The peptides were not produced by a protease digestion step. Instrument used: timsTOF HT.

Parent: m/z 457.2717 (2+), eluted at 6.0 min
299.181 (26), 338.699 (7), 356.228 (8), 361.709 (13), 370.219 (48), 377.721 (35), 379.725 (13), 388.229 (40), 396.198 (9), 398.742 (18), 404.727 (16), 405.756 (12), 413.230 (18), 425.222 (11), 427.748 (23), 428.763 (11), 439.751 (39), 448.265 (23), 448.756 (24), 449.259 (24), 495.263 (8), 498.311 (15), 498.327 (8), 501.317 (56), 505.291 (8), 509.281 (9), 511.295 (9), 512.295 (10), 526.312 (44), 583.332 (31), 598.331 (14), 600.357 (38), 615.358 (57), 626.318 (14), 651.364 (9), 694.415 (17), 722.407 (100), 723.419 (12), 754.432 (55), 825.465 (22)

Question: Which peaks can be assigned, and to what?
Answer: b3 (299.181); b7-NH3++ (361.709); b7++ (370.219); y7-NH3++ (377.721); y4 (388.229); b4-NH3 (396.198); b4 (413.230); p-H2O++ (448.265); p-NH3++ (448.756); p-NH3++ M+1 (449.259); y5 (501.317); b5-NH3 (509.281); b5 (526.312); b6 (583.332); y6-NH3 (598.331); y6 (615.358); b7-NH3 (722.407); y7-NH3 (754.432); y8-NH3 (825.465)

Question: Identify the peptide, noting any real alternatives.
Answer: AARNLGRVG (confident)

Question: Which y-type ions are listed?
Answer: y4, y5 and y6.

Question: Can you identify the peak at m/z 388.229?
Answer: The identity of the m/z 388.229 peak is y4: the last 4 residues (GRVG), charge 1+.

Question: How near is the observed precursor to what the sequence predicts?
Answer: m/z (calc) = 457.2700; error = +3.8 ppm.